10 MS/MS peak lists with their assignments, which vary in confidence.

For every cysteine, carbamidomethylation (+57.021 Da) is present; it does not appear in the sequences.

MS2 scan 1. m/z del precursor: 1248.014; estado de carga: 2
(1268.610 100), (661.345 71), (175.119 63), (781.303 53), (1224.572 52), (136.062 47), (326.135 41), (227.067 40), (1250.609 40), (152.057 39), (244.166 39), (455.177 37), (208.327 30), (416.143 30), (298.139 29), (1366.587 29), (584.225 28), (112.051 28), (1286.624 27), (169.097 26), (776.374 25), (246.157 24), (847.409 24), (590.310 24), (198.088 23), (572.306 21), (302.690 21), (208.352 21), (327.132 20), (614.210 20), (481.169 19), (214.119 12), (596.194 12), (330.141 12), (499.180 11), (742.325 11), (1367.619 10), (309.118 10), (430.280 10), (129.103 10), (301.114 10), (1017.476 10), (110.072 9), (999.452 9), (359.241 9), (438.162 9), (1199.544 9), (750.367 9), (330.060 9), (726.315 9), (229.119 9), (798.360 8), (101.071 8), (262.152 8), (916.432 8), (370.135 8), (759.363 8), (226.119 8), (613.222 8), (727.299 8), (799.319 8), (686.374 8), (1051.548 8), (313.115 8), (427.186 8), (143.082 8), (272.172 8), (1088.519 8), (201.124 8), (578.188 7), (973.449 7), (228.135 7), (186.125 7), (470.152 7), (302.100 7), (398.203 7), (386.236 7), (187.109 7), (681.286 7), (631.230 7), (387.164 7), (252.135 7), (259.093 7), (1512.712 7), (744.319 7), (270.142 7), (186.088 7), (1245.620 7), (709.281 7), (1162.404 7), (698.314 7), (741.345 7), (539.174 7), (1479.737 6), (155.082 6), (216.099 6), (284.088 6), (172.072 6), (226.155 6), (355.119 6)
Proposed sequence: GSANGEDIST[+79.9663]VPTATS[+79.9663]ADACALAR
Est. probability: 55%
Other possibilities: GSANGEDIS[+79.9663]TVPTATS[+79.9663]ADACALAR [25%]; GSANGEDIST[+79.9663]VPTAT[+79.9663]SADACALAR [10%]
Marked peaks (best match):
m/z 175.119: y1
m/z 246.157: y2
m/z 359.241: y3
m/z 430.280: y4
m/z 590.310: y5
m/z 661.345: y6
m/z 776.374: y7
m/z 847.409: y8
m/z 216.099: b3
m/z 330.141: b4
m/z 387.164: b5
m/z 631.230: b7
m/z 744.319: b8
m/z 916.432: y9-H3PO4
m/z 1017.476: y10-H3PO4
m/z 1088.519: y11-H3PO4
m/z 1286.624: y13-H3PO4
m/z 1366.587: y13-H2O
m/z 198.088: b3-H2O
m/z 313.115: b4-NH3
m/z 370.135: b5-NH3
m/z 499.180: b6-NH3
m/z 613.222: b7-H2O
m/z 614.210: b7-NH3
m/z 726.315: b8-H2O
m/z 727.299: b8-NH3
m/z 252.135: int(PTA-H2O)
m/z 270.142: int(PTA)
m/z 284.088: int(GED-H2O)
m/z 301.114: int(NGE)
m/z 302.100: int(GED)
m/z 416.143: int(NGED)

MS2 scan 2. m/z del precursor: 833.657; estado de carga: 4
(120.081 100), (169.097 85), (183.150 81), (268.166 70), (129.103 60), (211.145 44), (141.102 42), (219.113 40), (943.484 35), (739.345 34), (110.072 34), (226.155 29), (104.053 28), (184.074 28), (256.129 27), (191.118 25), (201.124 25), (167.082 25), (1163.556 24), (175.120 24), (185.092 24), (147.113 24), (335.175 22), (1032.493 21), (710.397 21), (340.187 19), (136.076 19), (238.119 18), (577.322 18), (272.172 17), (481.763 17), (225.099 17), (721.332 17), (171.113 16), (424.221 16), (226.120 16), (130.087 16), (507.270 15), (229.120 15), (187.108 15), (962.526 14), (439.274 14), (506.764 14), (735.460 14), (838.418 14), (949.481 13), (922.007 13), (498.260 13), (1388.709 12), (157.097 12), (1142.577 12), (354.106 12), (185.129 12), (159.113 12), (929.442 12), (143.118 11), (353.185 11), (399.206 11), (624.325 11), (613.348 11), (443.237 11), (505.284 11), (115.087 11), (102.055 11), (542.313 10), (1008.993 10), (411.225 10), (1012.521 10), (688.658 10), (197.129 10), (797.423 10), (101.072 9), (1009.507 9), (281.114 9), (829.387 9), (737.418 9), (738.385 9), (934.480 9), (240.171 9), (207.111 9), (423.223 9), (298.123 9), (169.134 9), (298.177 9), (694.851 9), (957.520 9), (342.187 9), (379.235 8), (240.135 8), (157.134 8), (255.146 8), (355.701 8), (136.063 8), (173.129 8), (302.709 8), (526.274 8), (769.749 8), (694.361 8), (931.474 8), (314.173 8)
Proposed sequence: not identified

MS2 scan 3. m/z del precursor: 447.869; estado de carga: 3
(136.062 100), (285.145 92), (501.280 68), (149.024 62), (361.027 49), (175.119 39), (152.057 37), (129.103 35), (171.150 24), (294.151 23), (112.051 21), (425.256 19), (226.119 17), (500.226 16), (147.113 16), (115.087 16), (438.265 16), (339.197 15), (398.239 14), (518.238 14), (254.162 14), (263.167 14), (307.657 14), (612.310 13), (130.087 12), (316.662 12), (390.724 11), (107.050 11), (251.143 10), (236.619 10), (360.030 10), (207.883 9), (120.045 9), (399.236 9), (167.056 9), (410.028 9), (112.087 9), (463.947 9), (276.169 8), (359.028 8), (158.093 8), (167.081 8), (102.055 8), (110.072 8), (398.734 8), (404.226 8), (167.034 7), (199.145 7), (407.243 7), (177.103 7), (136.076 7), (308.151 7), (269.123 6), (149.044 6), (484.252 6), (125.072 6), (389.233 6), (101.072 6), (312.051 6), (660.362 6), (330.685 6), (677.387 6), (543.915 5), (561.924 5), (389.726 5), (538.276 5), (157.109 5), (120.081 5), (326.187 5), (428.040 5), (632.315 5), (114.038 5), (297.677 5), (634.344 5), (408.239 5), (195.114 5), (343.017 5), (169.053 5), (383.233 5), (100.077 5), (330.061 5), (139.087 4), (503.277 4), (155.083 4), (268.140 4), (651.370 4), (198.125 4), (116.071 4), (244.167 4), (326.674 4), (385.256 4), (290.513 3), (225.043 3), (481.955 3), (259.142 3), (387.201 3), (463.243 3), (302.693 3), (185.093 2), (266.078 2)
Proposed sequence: ERYS[+79.9663]PQPQTR
Est. probability: 99%
Marked peaks:
m/z 175.119: y1
m/z 276.169: y2
m/z 404.226: y3
m/z 501.280: y4
m/z 251.143: y4^2+
m/z 157.109: y1-H2O
m/z 158.093: y1-NH3
m/z 259.142: y2-NH3
m/z 387.201: y3-NH3
m/z 484.252: y4-NH3
m/z 612.310: y5-NH3
m/z 268.140: b2-H2O
m/z 269.123: b2-NH3
m/z 518.238: b4-H3PO4
m/z 308.151: b5-H3PO4^2+
m/z 102.055: a1
m/z 101.072: imm Q
m/z 112.087: imm R-NH3
m/z 136.076: imm Y

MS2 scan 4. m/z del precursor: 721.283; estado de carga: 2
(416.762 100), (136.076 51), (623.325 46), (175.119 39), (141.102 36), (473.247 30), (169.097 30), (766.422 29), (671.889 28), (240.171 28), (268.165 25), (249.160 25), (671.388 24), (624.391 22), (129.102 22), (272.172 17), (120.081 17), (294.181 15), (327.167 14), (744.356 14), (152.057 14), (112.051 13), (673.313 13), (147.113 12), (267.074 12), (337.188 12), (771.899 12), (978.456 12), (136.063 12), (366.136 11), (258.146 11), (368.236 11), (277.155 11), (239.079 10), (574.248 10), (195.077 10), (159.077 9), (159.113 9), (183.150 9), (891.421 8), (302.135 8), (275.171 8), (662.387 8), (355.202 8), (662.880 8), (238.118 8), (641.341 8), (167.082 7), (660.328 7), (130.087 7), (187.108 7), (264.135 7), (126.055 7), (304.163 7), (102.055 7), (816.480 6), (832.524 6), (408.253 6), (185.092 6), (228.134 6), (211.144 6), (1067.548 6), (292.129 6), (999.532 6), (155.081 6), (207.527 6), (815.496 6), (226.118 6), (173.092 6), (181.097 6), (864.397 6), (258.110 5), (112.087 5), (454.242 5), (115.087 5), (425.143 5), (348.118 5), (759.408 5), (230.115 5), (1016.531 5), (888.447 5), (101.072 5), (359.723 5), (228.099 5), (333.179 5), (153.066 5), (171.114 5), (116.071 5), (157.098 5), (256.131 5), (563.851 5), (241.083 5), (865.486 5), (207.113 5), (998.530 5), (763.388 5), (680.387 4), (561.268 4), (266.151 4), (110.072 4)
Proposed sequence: S[+79.9663]VVSFAVS[+79.9663]DDQK
Est. probability: 98%
Marked peaks:
m/z 147.113: y1
m/z 275.171: y2
m/z 267.074: b2
m/z 366.136: b3
m/z 129.102: y1-H2O
m/z 130.087: y1-NH3
m/z 258.146: y2-NH3
m/z 574.248: y5-H3PO4
m/z 673.313: y6-H3PO4
m/z 744.356: y7-H3PO4
m/z 891.421: y8-H3PO4
m/z 978.456: y9-H3PO4
m/z 169.097: b2-H3PO4
m/z 268.165: b3-H3PO4
m/z 348.118: b3-H2O
m/z 355.202: b4-H3PO4
m/z 239.079: a2
m/z 101.072: imm Q
m/z 120.081: imm F

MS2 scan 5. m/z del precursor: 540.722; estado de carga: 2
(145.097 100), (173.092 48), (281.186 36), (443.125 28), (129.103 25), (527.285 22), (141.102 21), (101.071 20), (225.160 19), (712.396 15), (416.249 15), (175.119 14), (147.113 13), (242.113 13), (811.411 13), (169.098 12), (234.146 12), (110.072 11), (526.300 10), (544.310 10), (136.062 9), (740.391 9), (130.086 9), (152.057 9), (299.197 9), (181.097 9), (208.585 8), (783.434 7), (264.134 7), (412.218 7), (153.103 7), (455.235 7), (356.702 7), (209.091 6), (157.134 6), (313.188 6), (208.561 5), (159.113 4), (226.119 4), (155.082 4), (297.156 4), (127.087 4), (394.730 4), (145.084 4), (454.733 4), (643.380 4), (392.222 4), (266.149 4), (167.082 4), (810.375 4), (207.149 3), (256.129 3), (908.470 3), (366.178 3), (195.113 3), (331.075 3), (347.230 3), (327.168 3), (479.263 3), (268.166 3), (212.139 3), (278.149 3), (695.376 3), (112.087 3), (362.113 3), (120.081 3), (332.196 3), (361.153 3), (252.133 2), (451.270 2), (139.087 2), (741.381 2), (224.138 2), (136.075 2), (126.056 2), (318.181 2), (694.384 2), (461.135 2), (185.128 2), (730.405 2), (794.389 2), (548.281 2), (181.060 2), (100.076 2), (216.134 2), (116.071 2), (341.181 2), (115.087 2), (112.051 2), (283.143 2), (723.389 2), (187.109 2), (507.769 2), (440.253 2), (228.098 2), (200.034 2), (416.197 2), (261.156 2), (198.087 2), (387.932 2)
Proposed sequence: TAS[+79.9663]VQS[+79.9663]LSK
Est. probability: 75%
Other possibilities: T[+79.9663]ASVQS[+79.9663]LSK [25%]
Marked peaks (best match):
m/z 147.113: y1
m/z 234.146: y2
m/z 347.230: y3
m/z 173.092: b2
m/z 129.103: y1-H2O
m/z 130.086: y1-NH3
m/z 216.134: y2-H2O
m/z 416.249: y4-H3PO4
m/z 544.310: y5-H3PO4
m/z 643.380: y6-H3PO4
m/z 810.375: y7-H3PO4
m/z 155.082: b2-H2O
m/z 242.113: b3-H3PO4
m/z 341.181: b4-H3PO4
m/z 145.097: a2
m/z 101.071: imm Q

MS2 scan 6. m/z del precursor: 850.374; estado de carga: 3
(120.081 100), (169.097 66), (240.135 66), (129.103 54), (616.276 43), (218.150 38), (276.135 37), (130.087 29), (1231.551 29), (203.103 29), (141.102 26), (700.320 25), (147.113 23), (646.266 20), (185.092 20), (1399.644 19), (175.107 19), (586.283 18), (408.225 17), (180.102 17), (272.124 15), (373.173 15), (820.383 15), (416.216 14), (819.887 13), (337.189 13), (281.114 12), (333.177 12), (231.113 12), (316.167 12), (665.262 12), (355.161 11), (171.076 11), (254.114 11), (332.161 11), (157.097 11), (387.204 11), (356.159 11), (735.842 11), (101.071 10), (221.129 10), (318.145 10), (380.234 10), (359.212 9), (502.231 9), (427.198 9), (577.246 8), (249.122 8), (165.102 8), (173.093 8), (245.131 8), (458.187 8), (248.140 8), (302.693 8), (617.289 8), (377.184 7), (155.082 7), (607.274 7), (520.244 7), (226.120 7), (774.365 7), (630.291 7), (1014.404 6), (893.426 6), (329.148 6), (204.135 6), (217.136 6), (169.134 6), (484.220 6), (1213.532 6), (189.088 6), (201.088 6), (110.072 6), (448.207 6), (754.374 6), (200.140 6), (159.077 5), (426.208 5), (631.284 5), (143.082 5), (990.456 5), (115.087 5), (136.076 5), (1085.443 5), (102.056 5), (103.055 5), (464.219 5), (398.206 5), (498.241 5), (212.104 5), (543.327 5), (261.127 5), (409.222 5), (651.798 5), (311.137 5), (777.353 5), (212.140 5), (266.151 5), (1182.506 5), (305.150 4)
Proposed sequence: TTSTFQFPAAPAPGSSEKS[+79.9663]EDDAK
Est. probability: 95%
Marked peaks:
m/z 147.113: y1
m/z 218.150: y2
m/z 333.177: y3
m/z 448.207: y4
m/z 577.246: y5
m/z 665.262: y12^2+
m/z 203.103: b2
m/z 129.103: y1-H2O
m/z 130.087: y1-NH3
m/z 200.140: y2-H2O
m/z 646.266: y6-H3PO4
m/z 774.365: y7-H3PO4
m/z 1231.551: y12-H3PO4
m/z 616.276: y12-H3PO4^2+
m/z 651.798: y13-H3PO4^2+
m/z 1399.644: y14-H3PO4
m/z 700.320: y14-H3PO4^2+
m/z 735.842: y15-H3PO4^2+
m/z 819.887: y17-H3PO4^2+
m/z 185.092: b2-H2O
m/z 272.124: b3-H2O
m/z 373.173: b4-H2O
m/z 520.244: b5-H2O
m/z 175.107: a2
m/z 226.120: int(APG)
m/z 240.135: int(PAA)
m/z 266.151: int(PAP)
m/z 316.167: int(FPA)
m/z 329.148: int(PGSS)
m/z 337.189: int(PAAP)
m/z 377.184: int(TFQ)
m/z 387.204: int(FPAA)
m/z 408.225: int(PAAPA)
m/z 458.187: int(PGSSE)
m/z 464.219: int(STFQ)
m/z 586.283: int(PGSSEK)
m/z 101.071: imm Q
m/z 102.056: imm E
m/z 120.081: imm F
m/z 409.222: int(PAAPA) isotope
m/z 820.383: y17-H3PO4^2+ isotope

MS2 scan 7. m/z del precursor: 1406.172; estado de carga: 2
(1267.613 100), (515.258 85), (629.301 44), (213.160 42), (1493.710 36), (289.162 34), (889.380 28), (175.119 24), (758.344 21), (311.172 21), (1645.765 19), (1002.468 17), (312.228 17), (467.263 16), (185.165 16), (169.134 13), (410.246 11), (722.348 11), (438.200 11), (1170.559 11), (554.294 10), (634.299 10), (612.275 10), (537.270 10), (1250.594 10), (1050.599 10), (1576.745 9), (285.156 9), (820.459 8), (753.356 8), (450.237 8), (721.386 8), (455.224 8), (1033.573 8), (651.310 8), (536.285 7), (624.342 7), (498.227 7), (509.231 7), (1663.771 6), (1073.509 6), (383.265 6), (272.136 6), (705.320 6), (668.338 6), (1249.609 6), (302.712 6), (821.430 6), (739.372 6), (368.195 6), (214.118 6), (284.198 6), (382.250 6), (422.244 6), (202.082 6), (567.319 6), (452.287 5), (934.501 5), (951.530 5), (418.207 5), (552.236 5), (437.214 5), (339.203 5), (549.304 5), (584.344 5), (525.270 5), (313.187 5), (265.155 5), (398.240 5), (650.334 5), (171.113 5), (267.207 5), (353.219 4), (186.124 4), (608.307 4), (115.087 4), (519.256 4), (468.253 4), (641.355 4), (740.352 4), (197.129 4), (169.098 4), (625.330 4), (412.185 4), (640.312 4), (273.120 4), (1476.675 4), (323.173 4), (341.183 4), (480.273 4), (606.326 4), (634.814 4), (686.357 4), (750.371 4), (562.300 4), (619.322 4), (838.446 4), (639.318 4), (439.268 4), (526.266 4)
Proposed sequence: VLVANSGPVNVST[+79.9663]PEPPALMENPENR
Est. probability: 90%
Other possibilities: VLVANSGPVNVS[+79.9663]TPEPPALMENPENR [10%]
Marked peaks (best match):
m/z 175.119: y1
m/z 289.162: y2
m/z 418.207: y3
m/z 515.258: y4
m/z 629.301: y5
m/z 758.344: y6
m/z 889.380: y7
m/z 1002.468: y8
m/z 1073.509: y9
m/z 1170.559: y10
m/z 1267.613: y11
m/z 1493.710: y13
m/z 213.160: b2
m/z 312.228: b3
m/z 383.265: b4
m/z 584.344: b6
m/z 951.530: b10
m/z 1050.599: b11
m/z 272.136: y2-NH3
m/z 498.227: y4-NH3
m/z 612.275: y5-NH3
m/z 1249.609: y11-H2O
m/z 1476.675: y13-NH3
m/z 1576.745: y14-H3PO4
m/z 1663.771: y15-H3PO4
m/z 567.319: b6-NH3
m/z 624.342: b7-NH3
m/z 721.386: b8-NH3
m/z 820.459: b9-NH3
m/z 934.501: b10-NH3
m/z 1033.573: b11-NH3
m/z 185.165: a2
m/z 169.098: int(PA)
m/z 169.134: int(PV-CO)
m/z 171.113: int(VA)
m/z 186.124: int(VN-CO)
m/z 197.129: int(PV)
m/z 202.082: int(NS)
m/z 214.118: int(VN)
m/z 273.120: int(ANS)
m/z 284.198: int(LVA)
m/z 285.156: int(VAN)
m/z 311.172: int(PVN)
m/z 313.187: int(VNV)
m/z 341.183: int(SGPV)
m/z 368.195: int(GPVN)
m/z 398.240: int(LVAN)
m/z 410.246: int(PVNV)
m/z 639.318: int(PPALME)

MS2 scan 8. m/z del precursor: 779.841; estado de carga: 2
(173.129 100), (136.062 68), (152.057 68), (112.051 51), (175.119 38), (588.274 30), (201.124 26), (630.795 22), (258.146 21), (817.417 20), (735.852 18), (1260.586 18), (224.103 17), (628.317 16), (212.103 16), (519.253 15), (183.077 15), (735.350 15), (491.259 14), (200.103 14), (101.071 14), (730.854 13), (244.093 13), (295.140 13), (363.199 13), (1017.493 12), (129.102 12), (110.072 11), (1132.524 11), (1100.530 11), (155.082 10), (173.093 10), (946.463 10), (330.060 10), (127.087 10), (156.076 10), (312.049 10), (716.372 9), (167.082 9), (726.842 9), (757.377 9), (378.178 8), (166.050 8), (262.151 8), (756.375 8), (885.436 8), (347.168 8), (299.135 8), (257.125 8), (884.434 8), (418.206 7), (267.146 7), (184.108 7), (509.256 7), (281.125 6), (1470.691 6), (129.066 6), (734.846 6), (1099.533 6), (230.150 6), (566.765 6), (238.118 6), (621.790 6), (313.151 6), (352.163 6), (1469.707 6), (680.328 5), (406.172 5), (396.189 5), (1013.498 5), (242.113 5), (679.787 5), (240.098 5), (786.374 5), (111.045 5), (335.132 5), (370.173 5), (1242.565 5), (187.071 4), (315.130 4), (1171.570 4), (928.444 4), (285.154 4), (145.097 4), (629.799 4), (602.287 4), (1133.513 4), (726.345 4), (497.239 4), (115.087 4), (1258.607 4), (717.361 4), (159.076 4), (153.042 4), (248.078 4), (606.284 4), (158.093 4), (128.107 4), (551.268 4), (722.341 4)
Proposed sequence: TVGADAETKS[+79.9663]TAGDR
Est. probability: 85%
Other possibilities: TVGADAET[+79.9663]KSTAGDR [10%]
Marked peaks (best match):
m/z 175.119: y1
m/z 347.168: y3
m/z 418.206: y4
m/z 519.253: y5
m/z 679.787: y13^2+
m/z 201.124: b2
m/z 258.146: b3
m/z 158.093: y1-NH3
m/z 588.274: y6-H3PO4
m/z 716.372: y7-H3PO4
m/z 817.417: y8-H3PO4
m/z 946.463: y9-H3PO4
m/z 1017.493: y10-H3PO4
m/z 509.256: y10-H3PO4^2+
m/z 1132.524: y11-H3PO4
m/z 566.765: y11-H3PO4^2+
m/z 602.287: y12-H3PO4^2+
m/z 1260.586: y13-H3PO4
m/z 630.795: y13-H3PO4^2+
m/z 680.328: y14-H3PO4^2+
m/z 497.239: b6-H2O
m/z 1171.570: b13-H3PO4
m/z 173.129: a2
m/z 230.150: a3
m/z 730.854: prec-H3PO4^2+
m/z 244.093: int(GAD)
m/z 315.130: int(GADA)
m/z 1133.513: y11-H3PO4 isotope

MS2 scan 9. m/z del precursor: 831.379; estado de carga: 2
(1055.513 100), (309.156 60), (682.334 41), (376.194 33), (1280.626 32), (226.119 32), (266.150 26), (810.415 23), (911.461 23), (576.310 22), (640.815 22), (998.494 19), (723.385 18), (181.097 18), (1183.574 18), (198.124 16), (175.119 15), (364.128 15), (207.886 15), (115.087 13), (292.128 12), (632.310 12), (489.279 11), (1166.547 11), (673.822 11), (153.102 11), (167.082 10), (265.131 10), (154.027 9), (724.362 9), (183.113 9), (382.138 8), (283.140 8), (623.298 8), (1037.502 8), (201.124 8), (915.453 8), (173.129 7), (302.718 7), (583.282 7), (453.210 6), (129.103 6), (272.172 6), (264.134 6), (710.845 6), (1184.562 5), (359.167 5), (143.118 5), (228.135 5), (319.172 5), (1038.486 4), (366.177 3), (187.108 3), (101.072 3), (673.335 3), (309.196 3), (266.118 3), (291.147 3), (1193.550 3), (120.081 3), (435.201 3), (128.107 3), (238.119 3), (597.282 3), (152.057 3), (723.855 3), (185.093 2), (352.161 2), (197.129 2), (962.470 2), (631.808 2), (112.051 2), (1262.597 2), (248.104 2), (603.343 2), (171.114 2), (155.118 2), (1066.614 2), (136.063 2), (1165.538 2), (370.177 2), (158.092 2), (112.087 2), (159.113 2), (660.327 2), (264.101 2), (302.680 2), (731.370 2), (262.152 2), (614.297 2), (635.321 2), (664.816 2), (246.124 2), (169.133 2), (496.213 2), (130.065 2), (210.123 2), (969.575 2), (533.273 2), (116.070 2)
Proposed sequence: VTT[+79.9663]PQGSTSFSIGGSR
Est. probability: 98%
Marked peaks:
m/z 175.119: y1
m/z 262.152: y2
m/z 319.172: y3
m/z 376.194: y4
m/z 489.279: y5
m/z 576.310: y6
m/z 723.385: y7
m/z 810.415: y8
m/z 911.461: y9
m/z 998.494: y10
m/z 1055.513: y11
m/z 1183.574: y12
m/z 1280.626: y13
m/z 640.815: y13^2+
m/z 201.124: b2
m/z 382.138: b3
m/z 158.092: y1-NH3
m/z 359.167: y4-NH3
m/z 1037.502: y11-H2O
m/z 1038.486: y11-NH3
m/z 1166.547: y12-NH3
m/z 583.282: y12-H2O^2+
m/z 631.808: y13-H2O^2+
m/z 632.310: y13-NH3^2+
m/z 682.334: y14-H3PO4^2+
m/z 183.113: b2-H2O
m/z 364.128: b3-H2O
m/z 173.129: a2
m/z 143.118: int(IG-CO)
m/z 171.114: int(IG)
m/z 198.124: int(PQ-CO)
m/z 226.119: int(PQ)
m/z 228.135: int(IGG)
m/z 283.140: int(PQG)
m/z 370.177: int(PQGS)
m/z 101.072: imm Q
m/z 112.087: imm R-NH3
m/z 120.081: imm F
m/z 1184.562: y12 isotope

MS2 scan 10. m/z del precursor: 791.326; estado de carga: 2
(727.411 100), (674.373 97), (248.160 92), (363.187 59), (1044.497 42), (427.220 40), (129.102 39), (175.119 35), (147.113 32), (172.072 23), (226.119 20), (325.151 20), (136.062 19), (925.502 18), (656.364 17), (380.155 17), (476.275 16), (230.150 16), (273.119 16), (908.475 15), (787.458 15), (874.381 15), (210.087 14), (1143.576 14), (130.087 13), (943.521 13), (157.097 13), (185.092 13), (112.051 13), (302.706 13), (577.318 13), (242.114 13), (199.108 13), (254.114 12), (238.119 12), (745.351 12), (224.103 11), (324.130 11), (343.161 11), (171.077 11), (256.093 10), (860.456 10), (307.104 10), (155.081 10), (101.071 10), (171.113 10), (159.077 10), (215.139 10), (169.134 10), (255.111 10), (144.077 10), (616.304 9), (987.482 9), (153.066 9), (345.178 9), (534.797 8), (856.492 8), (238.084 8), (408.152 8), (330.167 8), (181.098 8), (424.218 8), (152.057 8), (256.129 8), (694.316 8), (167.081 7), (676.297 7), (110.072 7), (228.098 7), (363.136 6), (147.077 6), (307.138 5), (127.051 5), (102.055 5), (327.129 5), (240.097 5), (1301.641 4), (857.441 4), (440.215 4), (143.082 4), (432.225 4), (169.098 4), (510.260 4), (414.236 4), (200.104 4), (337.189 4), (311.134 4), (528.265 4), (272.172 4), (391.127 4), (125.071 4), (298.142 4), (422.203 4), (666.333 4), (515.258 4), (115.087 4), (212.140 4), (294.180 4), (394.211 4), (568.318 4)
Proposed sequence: NGTS[+79.9663]TSS[+79.9663]LPTIDTK
Est. probability: 55%
Other possibilities: NGTS[+79.9663]TS[+79.9663]SLPTIDTK [20%]; NGTST[+79.9663]SS[+79.9663]LPTIDTK [15%]; NGTST[+79.9663]S[+79.9663]SLPTIDTK [5%]
Marked peaks (best match):
m/z 147.113: y1
m/z 248.160: y2
m/z 363.187: y3
m/z 476.275: y4
m/z 577.318: y5
m/z 674.373: y6
m/z 787.458: y7
m/z 172.072: b2
m/z 273.119: b3
m/z 129.102: y1-H2O
m/z 130.087: y1-NH3
m/z 230.150: y2-H2O
m/z 345.178: y3-H2O
m/z 656.364: y6-H2O
m/z 255.111: b3-H2O
m/z 256.093: b3-NH3
m/z 144.077: a2
m/z 330.167: int(TID)
m/z 427.220: int(PTID)
m/z 528.265: int(PTIDT)

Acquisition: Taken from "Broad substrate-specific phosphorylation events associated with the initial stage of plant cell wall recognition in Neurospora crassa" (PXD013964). Sample source (organism): Neurospora crassa. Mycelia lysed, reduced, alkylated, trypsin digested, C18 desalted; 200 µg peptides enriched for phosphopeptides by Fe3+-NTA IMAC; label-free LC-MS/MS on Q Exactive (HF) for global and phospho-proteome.